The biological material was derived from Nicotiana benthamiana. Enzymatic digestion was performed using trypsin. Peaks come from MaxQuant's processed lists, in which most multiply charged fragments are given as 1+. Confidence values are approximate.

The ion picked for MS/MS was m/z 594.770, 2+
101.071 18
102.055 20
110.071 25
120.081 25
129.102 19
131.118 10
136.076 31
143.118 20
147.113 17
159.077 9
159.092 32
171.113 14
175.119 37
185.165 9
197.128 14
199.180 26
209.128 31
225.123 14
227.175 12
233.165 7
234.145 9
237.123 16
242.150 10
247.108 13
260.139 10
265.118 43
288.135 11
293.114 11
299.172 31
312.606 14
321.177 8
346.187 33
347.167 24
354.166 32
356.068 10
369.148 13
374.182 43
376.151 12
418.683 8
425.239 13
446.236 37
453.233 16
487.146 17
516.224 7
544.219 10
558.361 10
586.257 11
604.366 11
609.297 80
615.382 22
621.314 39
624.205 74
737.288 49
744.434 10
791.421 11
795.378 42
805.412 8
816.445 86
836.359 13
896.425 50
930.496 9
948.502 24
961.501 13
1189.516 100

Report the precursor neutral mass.
Evaluating 2 × (m/z − 1.00728) gives 1187.525 Da.

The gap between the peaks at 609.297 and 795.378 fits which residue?
gap=186.081; residue=tryptophan (W); residue mass=186.079

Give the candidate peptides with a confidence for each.
1) EYTWYVGDR [confident, 99%]

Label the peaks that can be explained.
175.12 -> y(1); 347.17 -> y(3); 446.24 -> y(4); 609.30 -> y(5); 795.38 -> y(6); 896.43 -> y(7); 293.11 -> b(2); 376.15 -> b(3)-18; 102.06 -> a(1); 265.12 -> a(2); 586.26 -> prec-17(2+); 136.08 -> imm Y; 159.09 -> imm W